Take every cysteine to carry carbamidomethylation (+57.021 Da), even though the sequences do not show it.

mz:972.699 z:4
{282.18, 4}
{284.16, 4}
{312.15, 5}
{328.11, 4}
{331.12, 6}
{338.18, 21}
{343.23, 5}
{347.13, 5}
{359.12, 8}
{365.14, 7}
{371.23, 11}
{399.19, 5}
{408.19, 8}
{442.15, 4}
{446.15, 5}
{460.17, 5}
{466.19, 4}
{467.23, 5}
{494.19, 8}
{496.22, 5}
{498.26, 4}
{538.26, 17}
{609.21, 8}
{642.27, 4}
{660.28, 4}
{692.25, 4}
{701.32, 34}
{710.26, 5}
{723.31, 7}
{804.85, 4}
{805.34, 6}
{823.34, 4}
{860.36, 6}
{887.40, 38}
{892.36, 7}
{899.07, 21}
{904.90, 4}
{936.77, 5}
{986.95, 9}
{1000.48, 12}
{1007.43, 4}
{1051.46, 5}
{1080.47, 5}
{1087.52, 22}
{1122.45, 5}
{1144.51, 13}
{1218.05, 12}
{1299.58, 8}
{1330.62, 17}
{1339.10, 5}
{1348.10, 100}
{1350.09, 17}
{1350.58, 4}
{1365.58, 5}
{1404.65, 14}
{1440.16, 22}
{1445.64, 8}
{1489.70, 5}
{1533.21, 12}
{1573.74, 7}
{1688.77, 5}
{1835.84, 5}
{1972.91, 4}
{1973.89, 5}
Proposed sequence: YSNEDTLSVALPYFWEHFDKDGWSLWYAEYR [0.99]
Modified residues: none
Elemental formula: C185H243N41O53
Intensity explained: 84%
Bonds covered: 26 of 30
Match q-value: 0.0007
Neutral mass: 3886.767 Da
Marked peaks: 338.18 = y(2); 467.23 = y(3); 538.26 = y(4); 701.32 = y(5); 887.40 = y(6); 1000.48 = y(7); 1087.52 = y(8); 1330.62 = y(10); 1445.64 = y(11); 1573.74 = y(12); 1688.77 = y(13); 1835.84 = y(14); 986.95 = y(15)(2+); 1051.46 = y(16)(2+); 1144.51 = y(17)(2+); 1218.05 = y(18)(2+); 1299.58 = y(19)(2+); 1348.10 = y(20)(2+); 899.07 = y(20)(3+); 1404.65 = y(21)(2+); 936.77 = y(21)(3+); 1440.16 = y(22)(2+); 1489.70 = y(23)(2+); 1533.21 = y(24)(2+); 365.14 = b(3); 494.19 = b(4); 609.21 = b(5); 710.26 = b(6); 823.34 = b(7); 1080.47 = b(10); 1339.10 = y(20)-18(2+); 347.13 = b(3)-18; 692.25 = b(6)-18; 805.34 = b(7)-18; 892.36 = b(8)-18; 466.19 = a(4); 282.18 = ALP internal; 331.12 = SNE internal; 359.12 = NED internal; 371.23 = LSVA internal; 408.19 = PYF internal; 446.15 = SNED internal; 460.17 = NEDT internal; 723.31 = PYFWE internal

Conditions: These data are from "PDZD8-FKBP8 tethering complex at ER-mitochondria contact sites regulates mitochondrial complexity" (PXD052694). Organism: Mus musculus. Sample details: strain: Neuro2a; material: cells; genotype: Pdzd8-V5-TurboID knock-in; treatment: biotin; dose: 50 µM; time: 30 min; medium: DMEM complete; extract: streptavidin-enriched biotinylated peptides. Proteins were cut into peptides with trypsin. Instrument | Q Exactive.